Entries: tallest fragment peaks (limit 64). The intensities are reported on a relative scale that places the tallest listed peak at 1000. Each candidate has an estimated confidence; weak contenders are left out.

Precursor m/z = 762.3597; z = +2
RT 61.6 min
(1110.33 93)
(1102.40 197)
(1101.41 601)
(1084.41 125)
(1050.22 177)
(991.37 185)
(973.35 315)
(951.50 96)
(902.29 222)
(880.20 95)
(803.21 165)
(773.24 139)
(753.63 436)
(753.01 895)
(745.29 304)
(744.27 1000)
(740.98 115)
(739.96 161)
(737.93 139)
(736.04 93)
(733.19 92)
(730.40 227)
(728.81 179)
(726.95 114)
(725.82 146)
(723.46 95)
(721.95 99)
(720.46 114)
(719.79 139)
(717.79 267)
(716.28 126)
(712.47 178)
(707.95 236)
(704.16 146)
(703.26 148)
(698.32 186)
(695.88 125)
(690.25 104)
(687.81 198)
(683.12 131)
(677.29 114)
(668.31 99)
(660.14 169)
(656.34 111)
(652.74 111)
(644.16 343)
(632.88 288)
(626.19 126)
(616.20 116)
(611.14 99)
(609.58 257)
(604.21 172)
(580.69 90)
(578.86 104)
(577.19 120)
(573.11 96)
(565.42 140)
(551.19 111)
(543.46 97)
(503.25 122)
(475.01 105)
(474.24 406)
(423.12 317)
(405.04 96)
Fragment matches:
ion	m/z
y(4)+	474.24
y(5)+	573.11
y(6)+	644.16
y(7)+	773.24
y(8)+	902.29
y(9)+	973.35
y(10)+	1101.41
b(3)+	423.12
b(4)+	551.19
b(7)+	880.20
b(9)+	1050.22
b(3)-H2O+	405.04
b(5)-H2O+	604.21
b(6)-H2O+	733.19
prec-H2O++	753.01
y(10)+ isotope	1102.40
Best candidate: FGW(diox)QAEEAVDIAR
Confidence: 0.90
Mods: dioxidation on W3
Molecular formula: C67H98N18O23
Calculated mass: 1522.7052 Da
Mass error: -0.2 ppm
Bond coverage: 7 of 12
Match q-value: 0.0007
Source protein: Cysteine desulfurase IscS (iscS, P0A6B9)
Protein positions: 43-55
Measured neutral mass: 1522.705 Da
Residues whose order the peaks leave open: F1-W3, D10-R13

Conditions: The material is from Escherichia coli. The peptides result from digestion with trypsin. Dissociation method: CID. Fragment masses are of low resolution, good to about 0.5 m/z.